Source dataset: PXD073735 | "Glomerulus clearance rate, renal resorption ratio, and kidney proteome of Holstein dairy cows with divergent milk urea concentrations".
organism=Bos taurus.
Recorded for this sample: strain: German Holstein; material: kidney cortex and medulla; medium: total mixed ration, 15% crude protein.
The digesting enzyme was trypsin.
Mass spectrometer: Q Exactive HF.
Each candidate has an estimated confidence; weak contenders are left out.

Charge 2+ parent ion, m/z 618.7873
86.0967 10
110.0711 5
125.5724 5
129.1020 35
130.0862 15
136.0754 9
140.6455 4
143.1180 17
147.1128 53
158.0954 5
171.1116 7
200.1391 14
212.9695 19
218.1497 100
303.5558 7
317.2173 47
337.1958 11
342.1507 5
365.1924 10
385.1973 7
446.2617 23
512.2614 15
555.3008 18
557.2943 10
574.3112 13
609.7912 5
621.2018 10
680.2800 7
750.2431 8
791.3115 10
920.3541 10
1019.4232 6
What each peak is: {"y1 +K": 147.1128, "y2 +A": 218.1497, "y3 +V": 317.2173, "y4 +E": 446.2617, "b2 +GI": 171.1116, "b4 +GH": 365.1924, "b5 +F": 512.2614, "b7 +C(+47.98)Q": 791.3115, "b8 +E": 920.3541, "b9 +V": 1019.4232, "y1-18": 129.1020, "y1-17": 130.0862, "y5-17": 557.2943, "a2": 143.1180, "a3": 200.1391, "a4": 337.1958, "immonium L/I": 86.0967, "immonium H": 110.0711}
Likeliest peptide: GIGHFC(+47.98)QEVAK
Assignment confidence: 0.90
Mass error: -0.3 ppm; Backbone bonds with an ion: 7 of 10; From protein: L-serine deaminase (SDSL, A5PKH5); Residues: 51-61; Taxon: Bos taurus; Stretches of unproven order: G1-I2, G3-H4, C6-Q7